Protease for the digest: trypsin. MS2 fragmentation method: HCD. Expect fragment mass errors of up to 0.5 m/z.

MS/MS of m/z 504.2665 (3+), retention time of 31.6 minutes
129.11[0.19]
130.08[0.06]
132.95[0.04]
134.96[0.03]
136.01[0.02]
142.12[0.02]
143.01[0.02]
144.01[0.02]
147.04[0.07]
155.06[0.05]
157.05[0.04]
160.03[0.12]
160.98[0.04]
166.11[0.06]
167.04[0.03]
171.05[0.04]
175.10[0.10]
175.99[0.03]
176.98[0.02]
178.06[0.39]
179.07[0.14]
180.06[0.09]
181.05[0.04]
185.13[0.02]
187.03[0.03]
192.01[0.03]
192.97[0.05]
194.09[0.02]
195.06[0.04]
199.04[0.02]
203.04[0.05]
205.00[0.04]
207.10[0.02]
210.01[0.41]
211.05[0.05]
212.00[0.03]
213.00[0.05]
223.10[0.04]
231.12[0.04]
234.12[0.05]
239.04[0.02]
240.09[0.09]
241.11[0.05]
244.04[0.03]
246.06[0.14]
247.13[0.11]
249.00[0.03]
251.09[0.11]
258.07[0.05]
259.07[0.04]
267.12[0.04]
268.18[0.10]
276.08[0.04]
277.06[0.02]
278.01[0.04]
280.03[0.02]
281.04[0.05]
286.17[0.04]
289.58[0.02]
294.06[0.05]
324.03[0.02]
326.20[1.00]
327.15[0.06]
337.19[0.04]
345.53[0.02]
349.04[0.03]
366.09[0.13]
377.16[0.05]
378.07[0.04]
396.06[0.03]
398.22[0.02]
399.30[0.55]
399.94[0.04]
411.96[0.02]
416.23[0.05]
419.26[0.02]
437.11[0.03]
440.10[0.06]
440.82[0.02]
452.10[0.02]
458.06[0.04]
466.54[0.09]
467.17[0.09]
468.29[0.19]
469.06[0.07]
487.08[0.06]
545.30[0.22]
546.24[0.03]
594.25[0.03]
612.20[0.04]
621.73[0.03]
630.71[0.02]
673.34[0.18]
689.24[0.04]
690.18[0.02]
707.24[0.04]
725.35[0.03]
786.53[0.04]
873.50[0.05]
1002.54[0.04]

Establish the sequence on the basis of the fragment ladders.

The precursor sits at m/z 504.2665 with charge 3+, so the neutral mass is 1509.778 Da.

For the y series, read from the C-terminus and start from water plus a proton (19.018):
y1 175.10: +156.08 = R
y3 416.23: +241.13 = a gap that fits K/Q + L/I (order open)
y4 545.30: +129.07 = E
y5 673.34: +128.04 = K/Q
y6 786.53: +113.19 = L/I
y7 873.50: +86.97 = S
y8 1002.54: +129.04 = E
Subtracting the last y ion from MH+: 508.24 = an unresolved gap

Reading the b ions from the N-terminus, with a proton (1.007) as the start:
b2 251.09: +250.08 = a gap that fits H + L/I, or S + Y (order open)
b ion 725.35: +474.26 = an unresolved gap

b 251.09 plus y 1002.54 differs from the neutral mass plus two protons by 258.16 = a mass that would fit E + E

From these steps alone: [250.08 Da][258.16 Da]ESL(K/Q)E[241.13 Da]R. L = Leu or Ile.

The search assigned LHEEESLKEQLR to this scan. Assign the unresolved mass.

Gap 250.08 -> LH (250.143)
Gap 258.16 -> EE (258.085)
Gap 241.13 -> QL (241.143)
Calculated mass 1509.779 Da; observed 1509.778 Da.

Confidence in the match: 99%
Peak identities: 175.10 = y1 | 251.09 = b2 | 366.09 = b9+++ | 399.30 = y3-NH3 | 416.23 = y3 | 466.54 = y11+++ | 545.30 = y4 | 546.24 = y4 M+1 | 673.34 = y5 | 725.35 = b6 | 786.53 = y6 | 873.50 = y7 | 1002.54 = y8